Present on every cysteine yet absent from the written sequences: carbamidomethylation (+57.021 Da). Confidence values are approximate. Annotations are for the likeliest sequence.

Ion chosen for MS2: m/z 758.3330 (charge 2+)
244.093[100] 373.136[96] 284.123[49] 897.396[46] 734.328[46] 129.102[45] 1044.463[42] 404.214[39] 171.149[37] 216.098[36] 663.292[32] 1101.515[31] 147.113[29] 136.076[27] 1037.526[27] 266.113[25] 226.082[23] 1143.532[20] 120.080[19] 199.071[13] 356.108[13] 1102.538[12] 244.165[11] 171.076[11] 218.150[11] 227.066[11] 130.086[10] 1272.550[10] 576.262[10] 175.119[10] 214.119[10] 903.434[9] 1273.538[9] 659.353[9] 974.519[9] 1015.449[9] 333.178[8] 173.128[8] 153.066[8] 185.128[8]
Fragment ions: 147.113 is y_1 +K, 333.178 is y_3 +GE, 404.214 is y_4 +A, 576.262 is y_6 +GD, 663.292 is y_7 +S, 734.328 is y_8 +A, 897.396 is y_9 +Y, 1044.463 is y_10 +F, 1143.532 is y_11 +V, 244.093 is b_2 +NE, 373.136 is b_3 +E, 129.102 is y_1-H2O, 130.086 is y_1-NH3, 226.082 is b_2-H2O, 227.066 is b_2-NH3, 356.108 is b_3-NH3, 216.098 is a_2, 120.080 is Imm-F, 136.076 is Imm-Y
Putative peptide: NEEVFYASGDAGEK, 0.99
Modified residues: none; Intensity explained: 67%; Bonds covered: 10 of 13; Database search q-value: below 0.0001; Precursor neutral mass: 1514.651 Da

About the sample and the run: The specimen is from Glycine max. Sample conditions: material: leaf; setting: growth chamber, vermiculite; time: 28 days after planting. Peptides were generated by digestion with trypsin. Tandem mass spectra were obtained on Q Exactive HF.